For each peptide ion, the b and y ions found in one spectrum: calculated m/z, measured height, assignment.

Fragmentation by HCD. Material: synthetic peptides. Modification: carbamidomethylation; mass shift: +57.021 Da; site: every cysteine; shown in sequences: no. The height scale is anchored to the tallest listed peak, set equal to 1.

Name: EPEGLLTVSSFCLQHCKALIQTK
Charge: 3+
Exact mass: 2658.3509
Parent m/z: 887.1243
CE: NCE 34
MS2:
    147.113, 0.52 = y1
    227.103, 0.48 = b2
    248.160, 1.00 = y2
    376.219, 0.81 = y3
    413.167, 0.19 = b4
    489.303, 0.59 = y4
    602.387, 0.52 = y5
    673.424, 0.33 = y6
    750.395, 0.19 = y12²⁺
    801.519, 0.22 = y7
    823.929, 0.30 = y13²⁺
    867.445, 0.44 = y14²⁺
    910.961, 0.78 = y15²⁺
    960.495, 0.59 = y16²⁺
    961.550, 0.93 = y8
    1011.019, 0.93 = y17²⁺
    1067.561, 0.48 = y18²⁺
    1098.609, 0.81 = y9
    1152.614, 0.15 = y20²⁺
    1160.583, 0.15 = b11
    1226.667, 0.33 = y10
    1339.751, 0.19 = y11
    1499.782, 0.22 = y12
    1646.851, 0.30 = y13
END

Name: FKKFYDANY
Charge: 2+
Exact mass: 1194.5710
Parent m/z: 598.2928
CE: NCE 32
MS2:
    182.081, 1.00 = y1
    276.171, 0.34 = b2
    296.124, 0.32 = y2
    415.216, 0.19 = b6²⁺
    450.734, 0.27 = b7²⁺
    507.756, 0.22 = b8²⁺
    551.334, 0.26 = b4
    714.397, 0.21 = b5
    829.424, 0.32 = b6
    900.461, 0.69 = b7
    920.415, 0.27 = y7
    1014.504, 0.26 = b8
END

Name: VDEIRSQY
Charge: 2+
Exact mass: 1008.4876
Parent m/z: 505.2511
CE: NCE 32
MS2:
    182.081, 0.79 = y1
    215.103, 0.29 = b2
    344.145, 0.06 = b3
    414.714, 0.06 = b7²⁺
    553.273, 0.18 = y4
    613.330, 0.06 = b5
    666.357, 0.36 = y5
    700.362, 0.04 = b6
    795.400, 0.63 = y6
    828.421, 0.17 = b7
    910.427, 1.00 = y7
END

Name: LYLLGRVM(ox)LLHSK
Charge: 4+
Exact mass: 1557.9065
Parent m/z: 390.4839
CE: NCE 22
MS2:
    234.145, 0.03 = y2
    277.155, 0.22 = b2
    352.871, 0.03 = y9³⁺
    371.204, 0.03 = y3
    390.566, 0.12 = y10³⁺
    428.260, 0.19 = y11³⁺
    482.615, 0.06 = y12³⁺
    528.803, 0.72 = y9²⁺
    585.345, 1.00 = y10²⁺
    641.887, 0.14 = y11²⁺
END

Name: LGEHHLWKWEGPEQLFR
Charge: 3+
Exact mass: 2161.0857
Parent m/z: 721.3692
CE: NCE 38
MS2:
    171.113, 0.14 = b2
    175.119, 0.35 = y1
    322.187, 0.11 = y2
    395.216, 0.03 = y6²⁺
    435.271, 0.12 = y3
    437.214, 0.21 = b4
    563.330, 0.23 = y4
    574.273, 0.41 = b5
    687.357, 0.40 = b6
    692.373, 0.09 = y5
    789.425, 0.27 = y6
    846.447, 1.00 = y7
    873.437, 0.17 = b7
    975.489, 0.59 = y8
    1161.569, 0.34 = y9
END

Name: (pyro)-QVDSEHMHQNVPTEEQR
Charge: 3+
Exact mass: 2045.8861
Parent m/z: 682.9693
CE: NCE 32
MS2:
    175.119, 0.04 = y1
    211.108, 0.03 = b2
    303.178, 0.08 = y2
    326.135, 0.02 = b3
    380.185, 0.19 = y6²⁺
    413.167, 0.03 = b4
    432.220, 0.03 = y3
    474.187, 0.03 = b8²⁺
    538.217, 0.23 = b9²⁺
    561.263, 0.06 = y4
    595.238, 0.66 = b10²⁺
    619.300, 0.03 = y10²⁺
    644.772, 0.13 = b11²⁺
    662.310, 0.14 = y5
    679.268, 0.09 = b6
    684.820, 0.01 = y11²⁺
    753.349, 0.02 = y12²⁺
    759.363, 1.00 = y6
    810.309, 0.05 = b7
    858.432, 0.06 = y7
    947.368, 0.11 = b8
    972.474, 0.07 = y8
    1075.426, 0.02 = b9
    1100.533, 0.02 = y9
    1189.469, 0.07 = b10
    1288.537, 0.05 = b11
END

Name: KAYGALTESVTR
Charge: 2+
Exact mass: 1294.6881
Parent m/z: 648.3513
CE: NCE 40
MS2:
    175.119, 0.62 = y1
    200.139, 0.29 = b2
    276.167, 0.14 = y2
    363.203, 0.10 = b3
    375.235, 0.10 = y3
    420.224, 0.02 = b4
    462.267, 0.62 = y4
    491.261, 0.07 = b5
    591.310, 0.19 = y5
    604.345, 0.02 = b6
    692.357, 0.55 = y6
    805.441, 0.45 = y7
    876.479, 0.26 = y8
    933.500, 1.00 = y9
    1096.563, 0.93 = y10
    1167.600, 0.71 = y11
END

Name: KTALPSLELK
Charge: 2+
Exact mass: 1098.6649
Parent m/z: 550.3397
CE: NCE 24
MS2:
    147.113, 0.20 = y1
    230.150, 0.25 = b2
    260.197, 0.66 = y2
    301.187, 0.05 = b3
    389.239, 0.03 = y3
    414.271, 0.43 = b4
    420.745, 0.03 = b8²⁺
    477.287, 0.02 = b9²⁺
    486.292, 0.02 = y9²⁺
    502.324, 0.02 = y4
    511.324, 0.02 = b5
    589.356, 0.03 = y5
    686.408, 0.82 = y6
    711.440, 0.03 = b7
    799.492, 0.13 = y7
    840.483, 0.36 = b8
    870.529, 0.51 = y8
    953.567, 0.25 = b9
    971.577, 1.00 = y9
END

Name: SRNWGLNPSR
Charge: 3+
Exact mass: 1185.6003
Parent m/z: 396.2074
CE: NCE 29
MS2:
    175.119, 0.24 = y1
    180.106, 0.19 = y3²⁺
    237.127, 0.03 = y4²⁺
    244.140, 0.06 = b2
    262.151, 0.12 = y2
    272.635, 0.01 = b4²⁺
    301.146, 0.09 = b5²⁺
    358.183, 0.08 = b3
    359.204, 0.93 = y3
    415.219, 0.01 = y7²⁺
    473.247, 0.63 = y4
    544.263, 0.07 = b4
    586.331, 0.10 = y5
    601.284, 1.00 = b5
    643.352, 0.06 = y6
    714.368, 0.25 = b6
    828.411, 0.06 = b7
    829.432, 0.01 = y7
END

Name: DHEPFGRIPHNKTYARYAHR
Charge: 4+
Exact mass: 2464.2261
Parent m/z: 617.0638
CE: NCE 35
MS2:
    175.119, 0.24 = y1
    253.093, 0.66 = b2
    382.136, 0.23 = b3
    420.193, 0.02 = b7²⁺
    505.264, 0.02 = y12³⁺
    546.278, 0.02 = y4
    583.315, 0.02 = y9²⁺
    613.999, 0.03 = y15³⁺
    640.336, 0.03 = y10²⁺
    663.022, 0.03 = y16³⁺
    695.373, 1.00 = y17³⁺
    708.866, 0.03 = y11²⁺
    738.387, 0.27 = y18³⁺
    757.392, 0.11 = y12²⁺
    813.934, 0.03 = y13²⁺
END

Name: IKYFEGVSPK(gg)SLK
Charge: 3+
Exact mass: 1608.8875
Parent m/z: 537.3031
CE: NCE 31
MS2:
    147.113, 0.30 = y1
    242.186, 0.08 = b2
    260.197, 0.12 = y2
    343.713, 0.48 = y5²⁺
    347.229, 0.12 = y3
    387.229, 0.44 = y6²⁺
    405.250, 0.04 = b3
    462.745, 0.09 = b8²⁺
    552.318, 0.11 = b4
    589.367, 0.14 = y4
    603.330, 0.08 = y10²⁺
    681.361, 0.08 = b5
    686.420, 1.00 = y5
    738.382, 0.71 = b6
    773.452, 0.75 = y6
    837.451, 0.28 = b7
    924.483, 0.07 = b8
    929.541, 0.14 = y8
    1058.584, 0.05 = y9
END

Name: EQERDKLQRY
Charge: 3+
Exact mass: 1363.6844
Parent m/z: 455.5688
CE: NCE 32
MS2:
    182.081, 0.30 = y1
    290.166, 0.08 = y4²⁺
    338.182, 0.22 = y2
    450.233, 0.17 = b7²⁺
    466.241, 1.00 = y3
    489.778, 0.33 = y7²⁺
    554.299, 0.82 = y8²⁺
    579.325, 0.89 = y4
    592.313, 0.15 = b9²⁺
    618.328, 0.52 = y9²⁺
    658.279, 0.11 = b5
    707.420, 0.13 = y5
    786.374, 0.09 = b6
END